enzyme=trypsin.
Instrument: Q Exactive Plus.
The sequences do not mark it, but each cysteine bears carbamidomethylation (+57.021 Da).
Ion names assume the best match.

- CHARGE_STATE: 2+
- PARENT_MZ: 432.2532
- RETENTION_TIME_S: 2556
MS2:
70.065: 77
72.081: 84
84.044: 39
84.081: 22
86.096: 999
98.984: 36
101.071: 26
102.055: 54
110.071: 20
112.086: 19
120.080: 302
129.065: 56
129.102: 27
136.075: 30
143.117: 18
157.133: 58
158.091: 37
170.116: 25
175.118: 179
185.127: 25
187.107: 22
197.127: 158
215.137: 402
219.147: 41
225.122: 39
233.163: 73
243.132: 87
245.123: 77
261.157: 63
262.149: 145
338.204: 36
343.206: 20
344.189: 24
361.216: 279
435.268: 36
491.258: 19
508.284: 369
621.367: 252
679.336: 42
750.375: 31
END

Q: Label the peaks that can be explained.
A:
mz,ion
175.12,y1
262.15,y2
361.22,y3
508.28,y4
621.37,y5
243.13,b2
158.09,y1-NH3
245.12,y2-NH3
343.21,y3-H2O
344.19,y3-NH3
491.26,y4-NH3
225.12,b2-H2O
338.20,b3-H2O
102.06,a1
215.14,a2
187.11,internal VS
233.16,internal LF-CO
261.16,internal LF
72.08,V immonium
84.04,E-H2O immonium
86.10,L/I immonium
112.09,R-NH3 immonium
120.08,F immonium

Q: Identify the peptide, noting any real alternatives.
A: EILFVSR
ID confidence: very high

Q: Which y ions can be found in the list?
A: y1, y2, y3, y4 and y5.